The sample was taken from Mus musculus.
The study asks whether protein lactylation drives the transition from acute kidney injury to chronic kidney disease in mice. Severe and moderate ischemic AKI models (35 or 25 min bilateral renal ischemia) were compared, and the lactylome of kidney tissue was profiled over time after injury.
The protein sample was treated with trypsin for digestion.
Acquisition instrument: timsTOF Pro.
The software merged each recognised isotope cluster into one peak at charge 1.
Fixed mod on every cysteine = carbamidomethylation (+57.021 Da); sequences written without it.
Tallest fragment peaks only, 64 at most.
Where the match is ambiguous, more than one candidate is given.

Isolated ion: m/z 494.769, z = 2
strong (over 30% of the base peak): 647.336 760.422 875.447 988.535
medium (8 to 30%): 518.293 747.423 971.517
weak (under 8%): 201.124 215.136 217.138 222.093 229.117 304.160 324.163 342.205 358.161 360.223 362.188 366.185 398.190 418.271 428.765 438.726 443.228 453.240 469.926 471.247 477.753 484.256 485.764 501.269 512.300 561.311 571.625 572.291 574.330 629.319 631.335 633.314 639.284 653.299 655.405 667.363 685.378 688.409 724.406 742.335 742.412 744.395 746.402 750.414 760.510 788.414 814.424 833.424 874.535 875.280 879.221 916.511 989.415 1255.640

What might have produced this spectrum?
IDLEK[hydroxyisobutyryl]ER
Estimated confidence: 0.90
Next best: none close

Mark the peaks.
mz,ion
201.124,a2+
229.117,b2+
304.160,y2+
342.205,b3+
358.161,int DLE
453.240,b4-H2O+
471.247,b4+
485.764,precursor-H2O++
501.269,y3-NH3+
518.293,y3+
572.291,int DLEK[hydroxyisobutyryl]
629.319,y4-H2O+
647.336,y4+
667.363,b5-H2O+
685.378,b5+
742.412,y5-H2O+
760.422,y5+
814.424,b6+
875.447,y6+
988.535,precursor+